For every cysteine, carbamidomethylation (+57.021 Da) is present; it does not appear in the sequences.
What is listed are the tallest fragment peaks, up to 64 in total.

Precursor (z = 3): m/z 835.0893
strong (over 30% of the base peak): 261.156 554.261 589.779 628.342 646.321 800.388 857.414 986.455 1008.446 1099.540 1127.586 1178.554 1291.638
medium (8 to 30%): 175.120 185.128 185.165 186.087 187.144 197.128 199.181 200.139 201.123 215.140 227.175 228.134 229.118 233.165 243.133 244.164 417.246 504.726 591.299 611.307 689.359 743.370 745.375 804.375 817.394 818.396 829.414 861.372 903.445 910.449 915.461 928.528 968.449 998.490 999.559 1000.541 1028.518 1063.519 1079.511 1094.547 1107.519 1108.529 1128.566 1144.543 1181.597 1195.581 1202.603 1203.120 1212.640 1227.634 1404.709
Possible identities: {"KAAAM(+15.99)EGADFVALILEGGDPNGVNK": 0.99}
Chemical formula: C108H175N29O37S
Mass error: +1.4 ppm
Bond coverage: 14 of 24
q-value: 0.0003
Residues whose order the peaks leave open: K1-A2, A3-D9, P20-N21, G22-V23, N24-K25
Fragment annotation:
ion	m/z
AL internal	185.128
LI-CO internal	199.181
b2+	200.139
LE-CO internal	215.140
LI internal	227.175
LE internal	243.133
y2+	261.156
y4+	417.246
b10++	504.726
b11++	554.261
b12++	589.779
y6+	628.342
b13++	646.321
y7+	743.370
y8+	800.388
p-NH3+++	829.414
y9+	857.414
b9+	861.372
y10-H2O+	968.449
y10+	986.455
b10+	1008.446
b22-H2O++	1063.519
y11+	1099.540
b11+	1107.519
y22-NH3++	1108.529
b12+	1178.554
b13-CH4SO+	1227.634
b13+	1291.638
b14+	1404.709

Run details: The proteins had been digested by trypsin.